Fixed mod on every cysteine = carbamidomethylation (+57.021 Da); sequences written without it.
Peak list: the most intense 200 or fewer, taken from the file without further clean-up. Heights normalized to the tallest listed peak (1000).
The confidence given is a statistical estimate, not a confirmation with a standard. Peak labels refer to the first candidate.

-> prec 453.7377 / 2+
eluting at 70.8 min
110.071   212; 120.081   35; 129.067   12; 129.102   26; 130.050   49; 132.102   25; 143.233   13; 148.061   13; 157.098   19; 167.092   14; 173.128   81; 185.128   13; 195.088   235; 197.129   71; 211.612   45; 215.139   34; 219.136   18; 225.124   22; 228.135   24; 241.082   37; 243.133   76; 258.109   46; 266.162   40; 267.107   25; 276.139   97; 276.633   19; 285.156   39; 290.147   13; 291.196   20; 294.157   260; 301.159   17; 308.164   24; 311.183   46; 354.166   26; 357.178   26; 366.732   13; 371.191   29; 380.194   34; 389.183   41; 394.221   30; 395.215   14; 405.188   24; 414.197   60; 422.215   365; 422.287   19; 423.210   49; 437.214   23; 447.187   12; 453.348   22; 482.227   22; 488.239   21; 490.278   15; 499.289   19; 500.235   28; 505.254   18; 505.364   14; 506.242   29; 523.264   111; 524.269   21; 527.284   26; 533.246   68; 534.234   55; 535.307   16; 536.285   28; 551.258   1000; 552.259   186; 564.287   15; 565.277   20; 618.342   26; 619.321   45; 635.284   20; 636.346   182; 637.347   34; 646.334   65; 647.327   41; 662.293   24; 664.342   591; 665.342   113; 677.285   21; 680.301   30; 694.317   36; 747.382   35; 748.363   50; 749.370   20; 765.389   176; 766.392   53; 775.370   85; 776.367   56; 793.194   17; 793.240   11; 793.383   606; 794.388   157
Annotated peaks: 664.34 -> y5 | 665.34 -> y5+i | 243.13 -> b2 | 646.33 -> y5-H2O | 130.05 -> b1 | 120.08 -> imm(F) | 215.14 -> a2 | 357.18 -> b3 | 437.21 -> y3 | 225.12 -> b2-H2O | 290.15 -> y2
Shortlist: {"(fo)-TLNIFDR": "60%"}
Precursor neutral mass: 905.461 Da

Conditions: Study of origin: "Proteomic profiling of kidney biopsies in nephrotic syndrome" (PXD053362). Organism of origin: Homo sapiens. The sample: material: laser-microdissected kidney biopsy tissue (FFPE); clinical group: idiopathic nephrotic syndrome. Protease: trypsin. Run on Orbitrap Exploris 480, fragmented with HCD.